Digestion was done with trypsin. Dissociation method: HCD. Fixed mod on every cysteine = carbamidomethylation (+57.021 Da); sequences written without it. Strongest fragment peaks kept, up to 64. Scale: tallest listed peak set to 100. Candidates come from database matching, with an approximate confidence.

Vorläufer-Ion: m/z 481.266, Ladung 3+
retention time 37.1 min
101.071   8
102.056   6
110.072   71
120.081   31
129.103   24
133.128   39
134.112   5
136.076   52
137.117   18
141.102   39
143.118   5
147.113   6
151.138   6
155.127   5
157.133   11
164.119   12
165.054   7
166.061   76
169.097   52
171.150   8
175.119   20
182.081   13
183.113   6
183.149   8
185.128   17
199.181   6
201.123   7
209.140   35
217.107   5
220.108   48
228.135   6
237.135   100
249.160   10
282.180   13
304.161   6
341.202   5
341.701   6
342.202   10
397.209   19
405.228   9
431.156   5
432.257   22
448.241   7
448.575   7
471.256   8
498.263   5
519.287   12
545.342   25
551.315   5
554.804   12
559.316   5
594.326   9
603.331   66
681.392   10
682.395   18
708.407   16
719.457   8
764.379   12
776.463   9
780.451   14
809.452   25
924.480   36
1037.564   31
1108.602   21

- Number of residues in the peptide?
  Peptide length = 12 residues.

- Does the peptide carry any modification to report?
  No.

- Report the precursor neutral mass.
  1440.776 Da, calculated as (m/z − 1.00728) × 3.

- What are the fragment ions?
  imm E	102.056
imm H	110.072
imm Y	136.076
internal PA-CO	141.102
internal AL-CO	157.133
internal PA	169.097
y1	175.119
internal AL	185.128
a2	209.140
b2	237.135
internal PAL	282.180
y2	304.161
internal PALD	397.209
b4	405.228
y3	432.257
y11³⁺	448.241
y11³⁺ 13C	448.575
y8²⁺	519.287
y4	545.342
y9²⁺	554.804
y10-H2O²⁺	594.326
y10²⁺	603.331
y5	708.407
y6	809.452
y7	924.480
y8	1037.564
y9	1108.602

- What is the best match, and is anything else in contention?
  VHPALDTYIKER
Posterior probability: 0.99